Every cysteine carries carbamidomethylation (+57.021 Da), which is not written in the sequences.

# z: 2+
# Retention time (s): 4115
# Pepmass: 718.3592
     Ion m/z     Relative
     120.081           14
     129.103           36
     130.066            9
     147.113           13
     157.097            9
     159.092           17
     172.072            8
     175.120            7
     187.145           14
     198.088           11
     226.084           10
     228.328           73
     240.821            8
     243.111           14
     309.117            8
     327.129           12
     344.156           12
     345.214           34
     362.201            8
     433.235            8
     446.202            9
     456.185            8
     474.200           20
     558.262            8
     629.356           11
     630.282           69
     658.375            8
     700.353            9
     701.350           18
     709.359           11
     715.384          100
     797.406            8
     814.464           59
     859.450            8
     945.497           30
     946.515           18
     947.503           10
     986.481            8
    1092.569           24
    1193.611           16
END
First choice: QNTFMVGALGQGGR
Confidence in the match: very high
Molecular formula: C60H98N20O19S
Calculated monoisotopic mass: 1434.7038 Da
Explained intensity: 49%
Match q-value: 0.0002
Precursor neutral mass: 1434.704 Da
Order taken from the database: Q1-N2, A8-G13
Peaks accounted for: 715.384 y(8) | 814.464 y(9) | 129.103 internal VG-CO | 945.497 y(10) | 1092.569 y(11) | 474.200 b(4)-NH3 | 1193.611 y(12) | 120.081 imm(F) | 243.111 b(2) | 344.156 b(3) | 327.129 b(3)-NH3 | 709.359 parent-H2O 2+ | 226.084 b(2)-NH3 | 157.097 internal VG | 658.375 y(7) | 175.120 y(1)

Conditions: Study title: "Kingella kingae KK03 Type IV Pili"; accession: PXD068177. The sample originates from Kingella kingae PYKK081. The peptides come from proteins digested with trypsin. The instrument was Orbitrap Exploris 480.